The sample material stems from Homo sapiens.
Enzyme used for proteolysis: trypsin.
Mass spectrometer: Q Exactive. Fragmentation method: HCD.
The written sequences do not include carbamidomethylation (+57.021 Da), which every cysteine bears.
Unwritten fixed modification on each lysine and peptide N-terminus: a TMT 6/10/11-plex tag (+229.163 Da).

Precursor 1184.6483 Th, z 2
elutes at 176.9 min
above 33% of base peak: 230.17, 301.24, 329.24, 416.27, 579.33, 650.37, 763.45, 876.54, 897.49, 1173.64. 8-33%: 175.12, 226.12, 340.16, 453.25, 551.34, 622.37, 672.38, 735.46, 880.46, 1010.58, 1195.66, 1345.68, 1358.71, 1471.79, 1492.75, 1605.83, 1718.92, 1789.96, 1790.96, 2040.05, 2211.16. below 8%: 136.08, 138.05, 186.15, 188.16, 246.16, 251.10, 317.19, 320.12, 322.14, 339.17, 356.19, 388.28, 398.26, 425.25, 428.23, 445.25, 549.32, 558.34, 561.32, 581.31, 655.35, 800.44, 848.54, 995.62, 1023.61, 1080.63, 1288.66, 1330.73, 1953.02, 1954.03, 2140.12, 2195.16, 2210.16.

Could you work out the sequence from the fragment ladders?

A precursor at m/z 1184.6483 with charge 2+ means a neutral mass of 2367.282 Da.

Reading from the C-terminal end, the y series starts at water plus a proton (19.018):
y1 175.12: +156.10 = R
y2 246.16: +71.04 = A
y3 317.19: +71.03 = A
y4 445.25: +128.06 = Q
y5 558.34: +113.09 = L/I
y6 672.38: +114.04 = N
y7 800.44: +128.06 = Q
y8 897.49: +97.05 = P
y9 1010.58: +113.09 = L/I
y10 1173.64: +163.06 = Y
y11 1288.66: +115.02 = D
y12 1345.68: +57.02 = G
y13 1492.75: +147.07 = F
y14 1605.83: +113.08 = L/I
y15 1718.92: +113.09 = L/I
y16 1789.96: +71.04 = A
y17 1953.02: +163.06 = Y
y18 2040.05: +87.03 = S
From the final y ion to the whole peptide (MH+): 328.24 = V with the terminal +229.16

b series, reading in from the N-terminus, initial value a proton (1.007):
b1 329.24: +328.23 = V with the terminal +229.16
b2 416.27: +87.03 = S
b3 579.33: +163.06 = Y
b4 650.37: +71.04 = A
b5 763.45: +113.08 = L/I
b6 876.54: +113.09 = L/I
b7 1023.61: +147.07 = F
b8 1080.63: +57.02 = G
b9 1195.66: +115.03 = D
b10 1358.71: +163.05 = Y
b11 1471.79: +113.08 = L/I

The sequence assigned to this spectrum is VSYALLFGDYLPQNIQAAR, and its computed mass is 2367.279 Da. The masses do not tell L from I, so that choice is not read from the ladders.

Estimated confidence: secure, 99%
Labelled peaks:
136.08,immonium Y
175.12,y1
226.12,internal PQ
230.17,whole tag
246.16,y2
251.10,internal SY
301.24,a1
317.19,y3
320.12,internal FGD
322.14,internal SYA
329.24,b1
340.16,internal PQN
356.19,internal QNI
388.28,a2
398.26,b2-H2O
416.27,b2
428.23,y4-NH3
445.25,y4
453.25,internal LPQN
551.34,a3
558.34,y5
561.32,b3-H2O
579.33,b3
581.31,internal PQNIQ
622.37,a4
650.37,b4
655.35,y6-NH3
672.38,y6
735.46,a5
763.45,b5
800.44,y7
848.54,a6
876.54,b6
880.46,y8-NH3
897.49,y8
995.62,a7
1010.58,y9
1023.61,b7
1080.63,b8
1173.64,y10
1195.66,b9
1288.66,y11
1330.73,a10
1345.68,y12
1358.71,b10
1471.79,b11
1492.75,y13
1605.83,y14
1718.92,y15
1789.96,y16
1790.96,y16 13C
1953.02,y17
1954.03,y17 13C
2040.05,y18